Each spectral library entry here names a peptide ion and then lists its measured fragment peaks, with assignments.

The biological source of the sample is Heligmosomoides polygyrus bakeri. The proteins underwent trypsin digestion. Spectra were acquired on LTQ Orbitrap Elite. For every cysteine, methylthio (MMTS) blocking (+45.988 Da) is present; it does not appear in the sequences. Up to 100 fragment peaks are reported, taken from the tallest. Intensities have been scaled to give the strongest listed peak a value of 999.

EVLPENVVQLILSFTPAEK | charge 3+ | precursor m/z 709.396
101.070 93 imm(Q)
120.080 70 imm(F)
147.111 45 y1
169.099 31 internal PA
173.128 26
183.115 74
186.123 17
199.165 154
201.123 464 a2
207.113 20 internal SF-28
211.109 116 b2-18
214.143 57
229.118 700 b2
235.107 24 internal SF
240.134 14
242.149 52 internal QL
249.123 14 internal FT
258.145 40 y2-18
270.145 35 internal TPA
276.155 78 y2
296.194 56
298.139 110 internal PAE
316.150 21
324.191 128 b3-18
330.182 17
334.174 63
336.158 27
341.159 286
342.206 130 b3
347.190 46 y3
358.171 17
368.205 23
381.197 16 y7-18(2+)
382.202 22
390.714 158
399.188 24 internal TPAE
412.219 87
423.204 15
426.239 51 y4-18
431.737 59
437.736 21 y8-18(2+)
440.220 377
444.245 924 y4
447.257 85
449.243 33 internal LSFT
454.259 32
494.275 21 y9-18(2+)
495.765 38
501.266 14
504.771 160
511.288 47
522.253 23
525.306 13
527.284 39 y5-18
539.282 207 internal PENVV
545.294 281 y5
553.309 65
556.308 26
561.314 115
614.841 47
617.856 37
633.288 25
650.313 34
652.369 44
664.326 31 b6-18
667.339 258 internal PENVVQ
671.375 15
674.345 31 y6-18
682.339 94 b6
692.361 319 y6
711.404 29
735.392 18
746.375 26
761.383 69 y7-18
763.397 203 b7-18
767.391 19
779.396 976 y7
781.414 348 b7
862.464 50 b8-18
865.515 23
874.468 87 y8-18
876.480 41
880.477 134 b8
883.987 40 y16-18(2+)
892.479 999 y8
909.465 19
949.534 28 y17(2+)
987.553 31 y9-18
991.512 42 b9-17
1005.562 318 y9
1008.535 250 b9
1022.552 15
1093.621 22 a10
1100.630 13 y10-18
1118.645 153 y10
1121.620 207 b10
1229.678 34 y11-17
1234.707 33 b11
1246.703 108 y11
1345.772 53 y12
Confidence in the match: 99%

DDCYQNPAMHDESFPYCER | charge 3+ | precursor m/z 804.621
101.070 38 imm(Q)
110.070 38 imm(H)
120.080 104 imm(F)
122.008 221
124.004 16
136.075 244 imm(Y)
141.088 13
147.095 22
159.082 29
169.097 33 internal PA
175.119 71 y1
181.091 33
185.059 143
198.087 15
203.066 185 a2
207.112 14
212.102 61 internal NP
226.089 34
231.061 608 b2
237.050 27
243.108 68 internal QN
253.093 17 internal HD
269.105 21 internal MH
275.110 17
283.128 66
285.072 145 internal CY-28
292.129 95 internal YQ
300.093 86
304.157 19
313.067 51 internal CY
323.134 14
352.063 62 a3
357.141 203 y5(2+)
380.058 411 b3
389.144 15
394.167 44
406.171 30 internal YQN
414.180 24 internal NPAM
428.156 25
430.670 24
437.190 28
441.130 46
453.158 50 y3
463.152 54
497.116 55
513.201 12
515.128 55 a4
525.145 20
543.125 78 b4
552.224 39 internal PAMHD
560.148 22
616.222 60 y4
653.194 15
655.751 14 y10-18(2+)
664.755 213 y10(2+)
671.178 35 b5
681.263 28 internal PAMHDE
696.248 21 y5-17
713.274 444 y5
730.275 123 y11(2+)
750.279 15
765.794 85 y12(2+)
768.260 45
770.778 16
777.345 23
785.234 32
790.330 26
796.411 94
814.320 999 y13(2+)
854.316 25
860.341 86 y6
862.830 121 y14-17(2+)
871.341 565 y14(2+)
876.828 28
882.349 13
897.358 12
915.361 20
917.855 33
926.859 457 y15-17(2+)
935.371 257 y15(2+)
940.854 46
947.374 108 y7
993.381 16
999.379 47
1016.901 279 y16(2+)
1022.390 20
1029.413 16
1052.547 22
1058.411 12 y8-18
1076.417 78 y8
1082.884 33 y17-17(2+)
1091.399 149 y17(2+)
1153.897 32
1173.449 14
1191.442 146 y9
1328.501 151 y10
1459.545 63 y11
1530.579 18 y12
1552.515 15 b13
1627.630 38 y13
Confidence in the match: 99%

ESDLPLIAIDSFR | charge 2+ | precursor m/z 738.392
102.054 17 a1
120.080 14 imm(F)
136.077 15
147.112 10
175.109 29
183.149 70 internal LP-28
189.087 16 a2
199.119 43
201.121 24
211.144 89 internal LP
215.125 10
217.082 20 b2
227.153 13
268.102 28
283.127 16
293.124 21
296.096 57
314.099 193 b3-18
324.228 42 internal LPL
332.108 366 b3
366.175 38
384.184 50
399.187 42
409.217 66 y3
417.198 83 a4
427.182 47 b4-18
445.188 49 b4
516.297 157 y9(2+)
524.243 79 y4
542.245 28 b5
572.842 15 y10(2+)
637.329 102 y5
655.330 32 b6
708.367 326 y6
821.452 197 y7
934.535 105 y8
1031.587 999 y9
1144.673 24 y10
1259.700 30 y11
Confidence in the match: 99%

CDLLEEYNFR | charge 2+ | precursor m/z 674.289
122.008 26 a1
136.075 10 imm(Y)
175.118 46 y1
189.033 13
199.180 86 internal LL-28
201.120 16
215.137 26 internal LE-28
217.026 13
219.025 37
227.175 52 internal LL
229.116 23 internal DL
237.036 75 a2
243.133 46 internal LE
248.004 13
259.092 12 internal EE
265.030 322 b2
305.160 17 y2-17
322.187 45 y2
332.108 36
342.203 15 internal DLL
350.120 67 a3
356.218 12 internal LLE
372.176 15 internal LEE
378.114 426 b3
394.074 18
419.203 19 y3-17
436.230 74 y3
445.191 35
463.199 21
485.735 17 y7(2+)
491.199 35 b4
507.164 22
582.268 14 y4-17
599.293 214 y4
620.243 13 b5
710.323 24 y5-18
728.336 384 y5
839.366 84 y6-18
857.377 999 y6
952.447 23 y7-18
970.461 489 y7
1083.545 88 y8
1198.574 21 y9
Confidence in the match: 99%